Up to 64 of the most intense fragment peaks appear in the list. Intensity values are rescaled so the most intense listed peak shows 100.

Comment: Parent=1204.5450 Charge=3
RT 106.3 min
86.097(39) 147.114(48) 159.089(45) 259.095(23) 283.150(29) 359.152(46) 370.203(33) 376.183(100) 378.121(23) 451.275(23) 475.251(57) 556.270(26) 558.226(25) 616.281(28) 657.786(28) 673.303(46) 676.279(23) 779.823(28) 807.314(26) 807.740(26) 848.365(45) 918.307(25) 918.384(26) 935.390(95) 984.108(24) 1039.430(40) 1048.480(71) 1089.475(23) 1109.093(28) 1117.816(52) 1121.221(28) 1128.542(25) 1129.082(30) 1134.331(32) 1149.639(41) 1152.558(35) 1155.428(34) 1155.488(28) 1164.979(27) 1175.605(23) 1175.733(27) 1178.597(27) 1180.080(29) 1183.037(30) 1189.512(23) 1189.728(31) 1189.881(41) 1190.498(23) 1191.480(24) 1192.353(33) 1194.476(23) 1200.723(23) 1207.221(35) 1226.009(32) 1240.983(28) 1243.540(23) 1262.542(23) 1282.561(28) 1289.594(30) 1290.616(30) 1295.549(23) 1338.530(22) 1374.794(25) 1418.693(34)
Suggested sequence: AGAC[Carbamidomethyl]ANC[Carbamidomethyl]ASILK[Carbamyl]EGEIEMDMQQILSDEEVNDK
Conf.: 0.30
Competing matches: -
Peak identities:
86.097(39)(imm. L/I) 147.114(48)(y1) 159.089(45)(?) 259.095(23)(?) 283.150(29)(?) 359.152(46)(y3-NH3) 370.203(33)(?) 376.183(100)(y3) 378.121(23)(?) 451.275(23)(?) 475.251(57)(y4) 556.270(26)(?) 558.226(25)(?) 616.281(28)(?) 657.786(28)(?) 673.303(46)(?) 676.279(23)(?) 779.823(28)(b15-NH3^2) 807.314(26)(?) 807.740(26)(?) 848.365(45)(y7) 918.307(25)(?) 918.384(26)(y8-NH3) 935.390(95)(y8) 984.108(24)(?) 1039.430(40)(?) 1048.480(71)(y9) 1089.475(23)(b11) 1109.093(28)(?) 1117.816(52)(?) 1121.221(28)(?) 1128.542(25)(?) 1129.082(30)(?) 1134.331(32)(?) 1149.639(41)(?) 1152.558(35)(?) 1155.428(34)(?) 1155.488(28)(?) 1164.979(27)(?) 1175.605(23)(?) 1175.733(27)(?) 1178.597(27)(?) 1180.080(29)(?) 1183.037(30)(?) 1189.512(23)(?) 1189.728(31)(?) 1189.881(41)(?) 1190.498(23)(?) 1191.480(24)(?) 1192.353(33)(?) 1194.476(23)(?) 1200.723(23)(?) 1207.221(35)(?) 1226.009(32)(b22^2) 1240.983(28)(?) 1243.540(23)(b12-NH3) 1262.542(23)(?) 1282.561(28)(b23^2) 1289.594(30)(?) 1290.616(30)(?) 1295.549(23)(?) 1338.530(22)(?) 1374.794(25)(?) 1418.693(34)(?)

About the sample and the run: The sample originates from Haloferax mediterranei ATCC 33500. Experimental condition: strain: R-4 (ATCC 33500); material: membrane fraction (detergent micelles); genotype: wild type; treatment: anaerobic with 50 mM nitrate (denitrifying); time: 6 days anaerobic incubation; medium: 20% salt water with 0.5% yeast extract; extract: Triton X-100 solubilised membrane proteins; method: reversed-phase peptide LC, positive ESI QTOF, Auto MS/MS. enzyme=trypsin. Fragmentation by CID.